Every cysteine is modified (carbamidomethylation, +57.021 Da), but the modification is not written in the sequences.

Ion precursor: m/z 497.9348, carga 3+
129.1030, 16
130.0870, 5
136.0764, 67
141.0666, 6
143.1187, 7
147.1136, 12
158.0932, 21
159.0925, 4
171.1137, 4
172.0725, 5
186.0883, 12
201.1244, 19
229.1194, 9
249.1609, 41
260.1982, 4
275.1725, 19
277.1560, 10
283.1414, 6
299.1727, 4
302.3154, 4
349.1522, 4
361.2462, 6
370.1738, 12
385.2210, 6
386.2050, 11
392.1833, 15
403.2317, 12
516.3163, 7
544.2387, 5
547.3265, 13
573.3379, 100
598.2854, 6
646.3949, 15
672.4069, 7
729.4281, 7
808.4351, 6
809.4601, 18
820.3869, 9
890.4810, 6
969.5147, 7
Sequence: YLDLSGNGVGLQGAK (prob. 0.99)
Modified residues: none | Chemical formula: C65H106N18O22 | Intensity explained: 79% | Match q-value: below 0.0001 | Neutral mass: 1490.783 Da | Order taken from the database: Y1-L2, L4-N7, G13-A14
Labelled peaks: 129.1030 y1-H2O, 130.0870 y1-NH3, 136.0764 imm(Y), 143.1187 internal GL-CO, 147.1136 y1, 158.0932 internal QG-CO, 171.1137 internal GL, 172.0725 internal GN, 186.0883 internal QG, 201.1244 y2-NH3, 229.1194 internal LD, 249.1609 a2, 275.1725 y3, 277.1560 b2, 299.1727 internal GLQ, 385.2210 y4-H2O, 386.2050 y4-NH3, 392.1833 b3, 403.2317 y4, 516.3163 y5, 573.3379 y6, 672.4069 y7, 729.4281 y8, 820.3869 b8, 969.5147 y11-H2O

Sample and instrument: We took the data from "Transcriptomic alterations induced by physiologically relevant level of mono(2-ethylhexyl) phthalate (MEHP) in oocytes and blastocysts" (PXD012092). This sample is of Bos taurus origin. Proteins were digested with trypsin. Instrument for these spectra: Q Exactive.